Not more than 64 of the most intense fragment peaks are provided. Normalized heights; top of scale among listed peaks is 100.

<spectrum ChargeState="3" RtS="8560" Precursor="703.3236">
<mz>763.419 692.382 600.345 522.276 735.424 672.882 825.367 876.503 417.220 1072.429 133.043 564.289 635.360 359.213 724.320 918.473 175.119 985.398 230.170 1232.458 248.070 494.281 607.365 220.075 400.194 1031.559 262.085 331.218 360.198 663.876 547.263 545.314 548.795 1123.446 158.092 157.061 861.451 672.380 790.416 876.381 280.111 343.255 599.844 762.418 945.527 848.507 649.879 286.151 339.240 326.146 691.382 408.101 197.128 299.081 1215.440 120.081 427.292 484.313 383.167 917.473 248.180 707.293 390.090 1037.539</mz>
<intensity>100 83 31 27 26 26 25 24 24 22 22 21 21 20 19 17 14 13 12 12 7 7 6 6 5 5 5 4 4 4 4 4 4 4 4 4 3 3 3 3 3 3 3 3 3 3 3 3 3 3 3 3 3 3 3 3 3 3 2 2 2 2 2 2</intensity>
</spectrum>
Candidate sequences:
  (+229.16)-EYLGAIC(+57.02)SC(+57.02)TC(+57.02)FGGQR (0.99)
Mods: a TMT 6/10/11-plex tag on the N-terminus, carbamidomethylation on C7, carbamidomethylation on C9 and carbamidomethylation on C11
Molecular formula: C85[13C]4H139N24[15N]O28S3
Calculated monoisotopic mass: 2106.9488 Da
Precursor mass error: +0.1 ppm
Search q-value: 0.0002
Protein: Fibronectin (FN1, P02751)
Position in protein: 2402-2417
Taxon: Homo sapiens
Measured neutral mass: 2106.949 Da
Order taken from the database: G14-Q15
Interpreted peaks: 175.119 y1 +R; 360.198 y3 +GQ; 417.220 y4 +G; 564.289 y5 +F; 724.320 y6 +C(+57.02); 825.367 y7 +T; 985.398 y8 +C(+57.02); 1072.429 y9 +S; 1232.458 y10 +C(+57.02); 359.213 b1 +(+229.16)-E; 522.276 b2 +Y; 635.360 b3 +L; 692.382 b4 +G; 763.419 b5 +A; 876.503 b6 +I; 158.092 y1-NH3; 286.151 y2-NH3; 400.194 y4-NH3; 547.263 y5-NH3; 707.293 y6-NH3; 1215.440 y10-NH3; 331.218 a1; 494.281 a2; 607.365 a3; 735.424 a5; 848.507 a6; 220.075 int. C(+57.02)S-CO; 248.070 int. C(+57.02)S; 262.085 int. C(+57.02)T; 390.090 int. C(+57.02)SC(+57.02)-H2O; 408.101 int. C(+57.02)SC(+57.02); 120.081 F immonium; 133.043 C(cam) immonium; 230.170 tag ion

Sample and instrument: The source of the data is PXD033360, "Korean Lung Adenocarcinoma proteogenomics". Source species: Homo sapiens. The sample: material: lung tissue; clinical group: never-smoker lung adenocarcinoma without EGFR or ALK alteration; extract: tryptic peptides, high-pH reversed-phase fraction, global proteome; fraction: 3. Enzymatic digestion was performed using trypsin. Spectra from Q Exactive, fragmentation method HCD.